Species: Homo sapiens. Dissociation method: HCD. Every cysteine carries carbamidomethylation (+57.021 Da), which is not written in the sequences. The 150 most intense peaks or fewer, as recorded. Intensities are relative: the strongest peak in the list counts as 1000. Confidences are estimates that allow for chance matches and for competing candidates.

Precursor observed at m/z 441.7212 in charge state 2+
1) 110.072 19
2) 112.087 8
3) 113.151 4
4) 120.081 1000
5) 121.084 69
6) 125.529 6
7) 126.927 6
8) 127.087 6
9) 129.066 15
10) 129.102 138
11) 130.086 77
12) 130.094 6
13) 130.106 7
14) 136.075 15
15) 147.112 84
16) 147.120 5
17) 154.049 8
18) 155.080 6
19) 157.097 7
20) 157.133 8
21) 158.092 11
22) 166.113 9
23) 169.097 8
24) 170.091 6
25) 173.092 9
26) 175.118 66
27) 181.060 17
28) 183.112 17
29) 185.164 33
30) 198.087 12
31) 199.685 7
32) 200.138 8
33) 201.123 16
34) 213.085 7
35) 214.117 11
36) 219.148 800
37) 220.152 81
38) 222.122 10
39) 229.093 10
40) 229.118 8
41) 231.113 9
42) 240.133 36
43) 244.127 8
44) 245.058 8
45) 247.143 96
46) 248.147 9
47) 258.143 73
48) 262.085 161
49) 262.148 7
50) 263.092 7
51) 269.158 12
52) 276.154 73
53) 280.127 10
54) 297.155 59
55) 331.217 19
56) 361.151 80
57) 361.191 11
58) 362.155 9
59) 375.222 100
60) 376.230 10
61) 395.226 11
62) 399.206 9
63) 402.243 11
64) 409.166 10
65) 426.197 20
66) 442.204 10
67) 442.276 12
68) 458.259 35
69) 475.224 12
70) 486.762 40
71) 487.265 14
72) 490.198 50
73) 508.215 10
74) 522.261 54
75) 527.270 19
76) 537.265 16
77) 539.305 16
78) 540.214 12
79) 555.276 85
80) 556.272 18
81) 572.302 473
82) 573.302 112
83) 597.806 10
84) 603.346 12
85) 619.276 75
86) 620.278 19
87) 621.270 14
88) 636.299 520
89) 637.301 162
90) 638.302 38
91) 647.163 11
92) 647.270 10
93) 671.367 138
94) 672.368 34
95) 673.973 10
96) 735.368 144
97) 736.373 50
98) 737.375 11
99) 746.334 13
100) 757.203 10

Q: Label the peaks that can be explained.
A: 120.081 (imm(F)), 219.148 (a2), 636.299 (y5), 572.302 (y5-CH4SO), 637.301 (y5 M+1), 262.085 (int. NM(+15.99)), 735.368 (y6), 671.367 (y6-CH4SO), 129.102 (y1-H2O), 573.302 (y5-CH4SO M+1), 375.222 (y3), 247.143 (b2), 147.112 (y1), 220.152 (a2 M+1), 361.151 (int. VNM(+15.99)), 130.086 (y1-NH3), 619.276 (y5-NH3), 258.143 (y2-H2O), 276.154 (y2), 121.084 (imm(F) M+1), 522.261 (y4), 736.373 (y6 M+1), 490.198 (int. NM(+15.99)VE), 638.302 (y5 M+2), 458.259 (y4-CH4SO), 672.368 (y6-CH4SO M+1), 620.278 (y5-NH3 M+1), 201.123 (int. VE-CO), 737.375 (y6 M+2), 214.117 (int. VN), 508.215 (b4), 248.147 (b2 M+1), 362.155 (int. VNM(+15.99) M+1), 229.118 (int. VE), 130.106 (y1-H2O M+1)

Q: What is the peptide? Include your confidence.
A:
1. FVNM(+15.99)VEK	0.99

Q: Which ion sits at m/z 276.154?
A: Peak m/z 276.154 -> y2: the last 2 residues (EK), charge 1+.